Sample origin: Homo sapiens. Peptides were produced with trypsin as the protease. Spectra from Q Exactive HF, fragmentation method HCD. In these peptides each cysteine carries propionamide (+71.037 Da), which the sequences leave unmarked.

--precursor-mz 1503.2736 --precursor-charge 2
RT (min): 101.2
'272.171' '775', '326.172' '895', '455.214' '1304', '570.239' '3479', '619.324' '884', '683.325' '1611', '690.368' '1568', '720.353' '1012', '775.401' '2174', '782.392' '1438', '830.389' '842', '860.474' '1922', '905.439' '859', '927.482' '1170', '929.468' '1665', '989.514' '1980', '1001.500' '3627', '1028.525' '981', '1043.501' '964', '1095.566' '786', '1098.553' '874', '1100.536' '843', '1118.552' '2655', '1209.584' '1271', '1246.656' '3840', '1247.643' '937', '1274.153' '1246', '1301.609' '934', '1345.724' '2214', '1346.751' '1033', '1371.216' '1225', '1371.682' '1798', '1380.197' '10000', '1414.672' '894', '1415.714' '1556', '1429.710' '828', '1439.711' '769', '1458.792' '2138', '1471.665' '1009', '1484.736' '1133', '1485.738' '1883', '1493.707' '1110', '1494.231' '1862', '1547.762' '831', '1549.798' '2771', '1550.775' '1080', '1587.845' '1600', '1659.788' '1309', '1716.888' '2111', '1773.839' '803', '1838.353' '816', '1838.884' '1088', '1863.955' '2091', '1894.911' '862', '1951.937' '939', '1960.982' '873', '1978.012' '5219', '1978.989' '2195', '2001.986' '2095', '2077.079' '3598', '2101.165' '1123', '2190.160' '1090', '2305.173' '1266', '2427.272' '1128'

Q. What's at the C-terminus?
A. K = lysine.

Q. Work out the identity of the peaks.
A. y(5) = 619.324; y(6) +A = 690.368; y(8) +GL = 860.474; y(9) +E = 989.514; y(10) +E = 1118.552; y(11) +K = 1246.656; y(12) +V = 1345.724; y(13) +L = 1458.792; y(14) +E = 1587.845; y(15) +E = 1716.888; y(16) +F = 1863.955; y(17) +N = 1978.012; y(18) +V = 2077.079; y(19) +I = 2190.160; y(19)++ = 1095.566; y(20) +D = 2305.173; y(22)++ +LE = 1274.153; y(24)++ +PD = 1380.197; y(25)++ +V = 1429.710; b(8) = 929.468; b(9) +V = 1028.525; y(10)-H2O = 1100.536; y(17)-NH3 = 1960.982; y(24)-H2O++ = 1371.216; y(24)-NH3++ = 1371.682; precursor-H2O++ = 1494.231; int(PDL) = 326.172; int(PDLE) = 455.214; int(PDLED) = 570.239; int(PDLEDI) = 683.325

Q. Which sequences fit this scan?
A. FVPDLEDIVNFEELVKEEGLAEETLK
P(correct): 0.99

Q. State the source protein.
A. WASH complex subunit 4 (WASHC4, Q2M389), residues 943 to 968.

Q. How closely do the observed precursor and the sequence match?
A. Theoretical m/z = 1503.2657, thus error = +5.2 ppm.

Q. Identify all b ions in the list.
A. b8 and b9.